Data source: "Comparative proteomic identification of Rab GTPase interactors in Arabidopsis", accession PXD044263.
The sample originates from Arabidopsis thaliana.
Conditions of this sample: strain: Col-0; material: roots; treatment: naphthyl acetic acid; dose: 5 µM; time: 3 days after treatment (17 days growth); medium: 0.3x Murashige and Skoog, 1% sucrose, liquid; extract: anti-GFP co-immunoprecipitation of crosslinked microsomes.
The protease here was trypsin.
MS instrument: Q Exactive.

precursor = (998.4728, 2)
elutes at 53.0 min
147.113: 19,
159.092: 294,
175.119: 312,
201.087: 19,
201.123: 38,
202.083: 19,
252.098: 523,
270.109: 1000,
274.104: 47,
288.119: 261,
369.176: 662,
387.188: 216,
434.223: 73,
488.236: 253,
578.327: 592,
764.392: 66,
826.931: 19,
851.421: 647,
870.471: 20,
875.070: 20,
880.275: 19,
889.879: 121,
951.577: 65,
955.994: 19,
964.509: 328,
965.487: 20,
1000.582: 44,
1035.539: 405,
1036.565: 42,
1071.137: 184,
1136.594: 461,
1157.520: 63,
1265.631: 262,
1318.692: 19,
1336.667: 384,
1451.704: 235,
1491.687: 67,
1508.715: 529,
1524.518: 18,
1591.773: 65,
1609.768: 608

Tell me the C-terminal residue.
Arginine, R.

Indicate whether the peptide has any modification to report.
Yes, acetylation on the N-terminus.

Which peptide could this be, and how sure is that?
{"[Acetyl]-ASSVTGDAETAISADSSTKR": "99%"}

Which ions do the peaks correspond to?
- 175.119: y1
- 578.327: y5
- 764.392: y7
- 851.421: y8
- 964.509: y9
- 1035.539: y10
- 1136.594: y11
- 1265.631: y12
- 1336.667: y13
- 1451.704: y14
- 1508.715: y15
- 1609.768: y16
- 201.087: b2
- 288.119: b3
- 387.188: b4
- 488.236: b5
- 1491.687: y15-NH3
- 1591.773: y16-H2O
- 270.109: b3-H2O
- 369.176: b4-H2O
- 201.123: internal VT
- 274.104: internal TGD

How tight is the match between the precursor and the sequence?
Calculated m/z 998.4769 implies an error of -4.1 ppm.

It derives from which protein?
Protein NRT1/ PTR FAMILY 2.7 (NPF2.7, Q9M1E2), residues 2 to 21 (shared; other genes: 3).